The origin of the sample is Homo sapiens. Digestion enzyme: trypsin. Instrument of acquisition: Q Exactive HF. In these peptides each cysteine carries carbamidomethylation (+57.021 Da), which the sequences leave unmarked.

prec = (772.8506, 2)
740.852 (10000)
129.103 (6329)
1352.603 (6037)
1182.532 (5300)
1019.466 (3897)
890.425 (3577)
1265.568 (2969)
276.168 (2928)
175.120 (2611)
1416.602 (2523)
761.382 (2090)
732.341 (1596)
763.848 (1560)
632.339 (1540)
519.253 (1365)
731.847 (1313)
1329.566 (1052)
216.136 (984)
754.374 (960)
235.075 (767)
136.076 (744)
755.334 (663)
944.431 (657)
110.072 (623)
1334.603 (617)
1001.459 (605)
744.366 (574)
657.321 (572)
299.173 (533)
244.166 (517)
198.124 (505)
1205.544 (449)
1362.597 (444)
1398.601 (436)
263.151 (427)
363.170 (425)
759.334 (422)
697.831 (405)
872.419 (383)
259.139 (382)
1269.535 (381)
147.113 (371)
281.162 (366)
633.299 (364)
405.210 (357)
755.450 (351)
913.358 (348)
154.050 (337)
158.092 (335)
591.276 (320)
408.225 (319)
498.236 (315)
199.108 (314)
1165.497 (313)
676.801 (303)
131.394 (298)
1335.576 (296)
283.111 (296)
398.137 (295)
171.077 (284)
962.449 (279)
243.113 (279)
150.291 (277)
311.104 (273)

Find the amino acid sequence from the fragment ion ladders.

For precursor m/z 772.8506 and charge 2+: neutral mass 1543.687 Da.

With water plus a proton (19.018) as the starting point, the y ladder from the C-terminus reads:
y1 175.120: +156.102 = R
y2 276.168: +101.048 = T
y3 405.210: +129.042 = E
y4 519.253: +114.043 = N
y5 632.339: +113.086 = L/I
y6 761.382: +129.043 = E
y7 890.425: +129.043 = E
y8 1019.466: +129.041 = E
y9 1182.532: +163.066 = Y
y10 1329.566: +147.034 = M(+15.99)
y11 1416.602: +87.036 = S
Delta mass, final y ion to intact peptide (MH+): 128.09 = K

The b series is read from the N-terminus and starts from a proton (1.007):
b2 216.136: +215.129 = tentatively K + S, order unknown
b3 363.170: +147.034 = M(+15.99)
b? 913.358: +550.188 = a gap that this step does not resolve
b? 1269.535: +356.177 = a gap that this step does not resolve
End of the b ladder to MH+ - H2O: 257.15 = tentatively E + K, or R + T, order unknown

The peptide in the match is KSM(ox)YEEEINETR, at 1543.682 Da by calculation. The steps do not tell L from I, so the letters chosen there are not shown by the ladders.

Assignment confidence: secure
Fragment annotation: imm Y = 136.076 | y1-NH3 = 158.092 | y1 = 175.120 | b2-H2O = 198.124 | b2-NH3 = 199.108 | b2 = 216.136 | int SM(ox) = 235.075 | y2-NH3 = 259.139 | y2 = 276.168 | int M(ox)Y-CO = 283.111 | b3-CH4SO = 299.173 | int M(ox)Y = 311.104 | b3 = 363.170 | int SM(ox)Y = 398.137 | y3 = 405.210 | y4 = 519.253 | b5-CH4SO = 591.276 | y5 = 632.339 | p-CH4SO++ = 740.852 | y6 = 761.382 | p-H2O++ = 763.848 | y7-H2O = 872.419 | y7 = 890.425 | b7 = 913.358 | b8-CH4SO = 962.449 | y8-H2O = 1001.459 | y8 = 1019.466 | y9-NH3 = 1165.497 | y9 = 1182.532 | b10-CH4SO = 1205.544 | y10-CH4SO = 1265.568 | b10 = 1269.535 | y10 = 1329.566 | y11-CH4SO = 1352.603 | y11-H2O = 1398.601 | y11 = 1416.602